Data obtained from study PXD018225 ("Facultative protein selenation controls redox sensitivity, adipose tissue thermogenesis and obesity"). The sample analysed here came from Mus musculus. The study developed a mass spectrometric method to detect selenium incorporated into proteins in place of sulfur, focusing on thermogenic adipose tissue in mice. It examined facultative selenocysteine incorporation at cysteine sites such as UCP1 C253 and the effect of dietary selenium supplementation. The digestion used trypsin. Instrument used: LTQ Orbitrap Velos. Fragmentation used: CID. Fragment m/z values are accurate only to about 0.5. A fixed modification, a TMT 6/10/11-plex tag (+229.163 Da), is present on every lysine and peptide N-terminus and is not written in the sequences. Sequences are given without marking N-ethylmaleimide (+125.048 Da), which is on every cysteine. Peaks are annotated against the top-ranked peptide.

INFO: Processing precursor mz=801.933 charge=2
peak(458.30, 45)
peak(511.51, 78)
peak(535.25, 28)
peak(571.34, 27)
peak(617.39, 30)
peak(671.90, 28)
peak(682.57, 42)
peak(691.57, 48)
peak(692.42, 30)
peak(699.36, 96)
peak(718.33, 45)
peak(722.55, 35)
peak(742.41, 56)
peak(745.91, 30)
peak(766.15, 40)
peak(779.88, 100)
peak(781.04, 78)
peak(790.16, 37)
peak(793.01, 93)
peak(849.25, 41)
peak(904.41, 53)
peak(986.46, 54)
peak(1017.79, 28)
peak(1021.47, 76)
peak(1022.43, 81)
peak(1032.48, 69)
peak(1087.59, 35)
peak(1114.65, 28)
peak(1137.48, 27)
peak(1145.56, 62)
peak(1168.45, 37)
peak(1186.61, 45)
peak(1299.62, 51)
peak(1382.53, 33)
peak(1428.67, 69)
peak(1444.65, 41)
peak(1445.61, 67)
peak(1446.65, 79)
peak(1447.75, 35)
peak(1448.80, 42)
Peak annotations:
458.30  b1
571.34  b2
617.39  y5
699.36  b3
718.33  y6
793.01  p-H2O 2+
904.41  y7
986.46  b5
1032.48  y8
1087.59  b6
1145.56  y9
1186.61  b7
1299.62  b8
1428.67  b9
Assignment: CLQWTTVIER, 99%
Mods: only the fixed ones | Monoisotopic mass: 1601.8439 Da | Share of listed intensity explained: 38% | Backbone bonds with an ion: 9 of 9 | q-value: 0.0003 | Neutral mass: 1601.851 Da | Order not fixed by the main ion series: none